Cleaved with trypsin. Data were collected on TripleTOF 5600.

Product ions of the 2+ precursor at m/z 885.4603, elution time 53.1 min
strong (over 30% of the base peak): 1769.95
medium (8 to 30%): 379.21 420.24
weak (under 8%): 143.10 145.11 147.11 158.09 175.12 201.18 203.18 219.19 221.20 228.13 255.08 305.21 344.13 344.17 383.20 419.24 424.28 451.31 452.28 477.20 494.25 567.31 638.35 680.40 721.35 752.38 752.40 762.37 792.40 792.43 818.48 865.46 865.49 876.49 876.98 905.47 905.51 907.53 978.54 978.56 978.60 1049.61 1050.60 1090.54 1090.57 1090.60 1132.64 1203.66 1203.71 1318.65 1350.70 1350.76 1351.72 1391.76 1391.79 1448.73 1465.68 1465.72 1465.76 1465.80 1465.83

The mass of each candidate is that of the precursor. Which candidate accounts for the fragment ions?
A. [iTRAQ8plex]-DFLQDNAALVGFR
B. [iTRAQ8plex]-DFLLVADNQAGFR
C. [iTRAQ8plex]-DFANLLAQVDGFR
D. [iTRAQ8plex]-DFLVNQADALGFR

Choose C, [iTRAQ8plex]-DFANLLAQVDGFR. How many b and y ions match? 9 for A, 9 for B, 15 for C and 9 for D.

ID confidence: confident
Peak identities: 1769.95 (p) | 379.21 (y(3)) | 420.24 (b(1)) | 175.12 (y(1)) | 1350.70 (y(12)) | 752.38 (b(4)) | 1203.66 (y(11)) | 638.35 (b(3)) | 792.40 (y(7)) | 876.98 (p-17^2) | 1391.76 (b(10)) | 567.31 (b(2)) | 865.46 (b(5)) | 978.56 (b(6)) | 305.21 (cleaved tag) | 905.47 (y(8)) | 876.49 (p-18^2) | 721.35 (y(6)) | 1049.61 (b(7)) | 477.20 (y(4)-17)